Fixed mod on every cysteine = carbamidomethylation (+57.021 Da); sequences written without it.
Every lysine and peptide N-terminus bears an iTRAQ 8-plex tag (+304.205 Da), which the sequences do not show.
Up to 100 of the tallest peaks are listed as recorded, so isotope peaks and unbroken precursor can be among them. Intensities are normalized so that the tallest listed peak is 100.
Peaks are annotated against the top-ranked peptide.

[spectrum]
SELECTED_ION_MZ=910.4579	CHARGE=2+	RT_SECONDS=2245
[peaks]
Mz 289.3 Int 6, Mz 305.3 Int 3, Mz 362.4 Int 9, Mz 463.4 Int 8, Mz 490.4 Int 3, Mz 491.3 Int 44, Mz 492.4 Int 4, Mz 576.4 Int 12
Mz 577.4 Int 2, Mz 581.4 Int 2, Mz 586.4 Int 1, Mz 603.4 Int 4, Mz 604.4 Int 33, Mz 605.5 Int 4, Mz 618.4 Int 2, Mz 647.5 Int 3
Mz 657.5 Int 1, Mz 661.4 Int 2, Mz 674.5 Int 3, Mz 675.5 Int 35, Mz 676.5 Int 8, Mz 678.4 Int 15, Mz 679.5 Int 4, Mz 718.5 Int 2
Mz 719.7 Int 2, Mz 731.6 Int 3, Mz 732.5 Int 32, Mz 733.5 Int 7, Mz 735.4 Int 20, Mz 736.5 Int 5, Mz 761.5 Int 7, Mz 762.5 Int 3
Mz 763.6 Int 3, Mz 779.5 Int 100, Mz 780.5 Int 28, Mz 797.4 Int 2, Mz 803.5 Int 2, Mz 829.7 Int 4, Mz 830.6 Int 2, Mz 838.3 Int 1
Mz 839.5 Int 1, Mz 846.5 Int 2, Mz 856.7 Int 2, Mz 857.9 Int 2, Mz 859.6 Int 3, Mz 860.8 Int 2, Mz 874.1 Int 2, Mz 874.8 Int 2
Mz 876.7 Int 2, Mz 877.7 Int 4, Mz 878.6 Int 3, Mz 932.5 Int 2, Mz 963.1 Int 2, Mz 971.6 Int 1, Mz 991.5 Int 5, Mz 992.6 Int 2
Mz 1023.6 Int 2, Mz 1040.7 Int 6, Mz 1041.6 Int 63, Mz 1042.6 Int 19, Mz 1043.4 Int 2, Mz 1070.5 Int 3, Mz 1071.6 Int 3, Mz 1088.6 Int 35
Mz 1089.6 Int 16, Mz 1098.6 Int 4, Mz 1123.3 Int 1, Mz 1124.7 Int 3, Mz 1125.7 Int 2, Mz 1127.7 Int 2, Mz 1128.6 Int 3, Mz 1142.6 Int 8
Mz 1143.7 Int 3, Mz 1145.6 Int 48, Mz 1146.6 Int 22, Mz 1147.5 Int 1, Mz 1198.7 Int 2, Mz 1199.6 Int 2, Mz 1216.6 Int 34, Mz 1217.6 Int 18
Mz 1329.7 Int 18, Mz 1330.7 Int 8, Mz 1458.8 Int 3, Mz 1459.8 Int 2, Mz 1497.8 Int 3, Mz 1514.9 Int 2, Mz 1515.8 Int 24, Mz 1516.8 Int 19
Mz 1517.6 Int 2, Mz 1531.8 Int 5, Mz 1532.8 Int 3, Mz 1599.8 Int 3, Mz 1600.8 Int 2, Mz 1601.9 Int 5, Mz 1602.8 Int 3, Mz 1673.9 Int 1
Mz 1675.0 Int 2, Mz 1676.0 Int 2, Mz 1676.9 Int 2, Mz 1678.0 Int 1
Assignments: 289.3 (y3 +GGR), 581.4 (y5 +YE), 678.4 (y6 +P), 779.5 (y7 +T), 991.5 (y9 +PD), 1088.6 (y10 +P), 1145.6 (y11 +G), 1216.6 (y12 +A), 1329.7 (y13 +I), 1458.8 (y14 +E), 362.4 (b1 +G), 491.3 (b2 +E), 604.4 (b3 +I), 675.5 (b4 +A), 732.5 (b5 +G), 829.7 (b6 +P), 1041.6 (b8 +PD), 1142.6 (b9 +T), 1531.8 (b12 +PYE), 761.5 (y7-H2O), 1070.5 (y10-H2O), 1071.6 (y10-NH3), 1127.7 (y11-H2O), 1128.6 (y11-NH3), 586.4 (b3-H2O), 657.5 (b4-H2O), 1023.6 (b8-H2O), 1124.7 (b9-H2O), 463.4 (a2), 576.4 (a3), 647.5 (a4), 492.4 (b2 isotope), 605.5 (b3 isotope), 676.5 (b4 isotope), 679.5 (y6 isotope), 733.5 (b5 isotope), 762.5 (y7-H2O isotope), 780.5 (y7 isotope), 830.6 (b6 isotope), 992.6 (y9 isotope), 1042.6 (b8 isotope), 1089.6 (y10 isotope), 1125.7 (b9-H2O isotope), 1143.7 (b9 isotope), 1146.6 (y11 isotope), 1217.6 (y12 isotope), 1330.7 (y13 isotope), 1459.8 (y14 isotope), 1532.8 (b12 isotope)
First choice: GEIAGPPDTPYEGGR, 0.99
Modified residues: only the fixed ones
Formula: C72[13C]7H122N21[15N]O27
Theoretical neutral mass: 1818.9055 Da
Precursor mass error: -2.3 ppm
Bonds covered: 10 of 14
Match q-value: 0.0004
Precursor neutral mass: 1818.901 Da
Residues whose order the peaks leave open: P7-D8, Y11-E12, G13-R15

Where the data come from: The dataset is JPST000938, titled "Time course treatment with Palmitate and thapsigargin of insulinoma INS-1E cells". The sample material stems from Rattus rattus. The sample: material: INS-1E insulinoma cells; strain: INS-1E. The enzyme used for digestion was trypsin. Spectra were acquired by CID fragmentation; the instrument was LTQ Orbitrap Velos. Fragment m/z values are accurate only to about 0.5.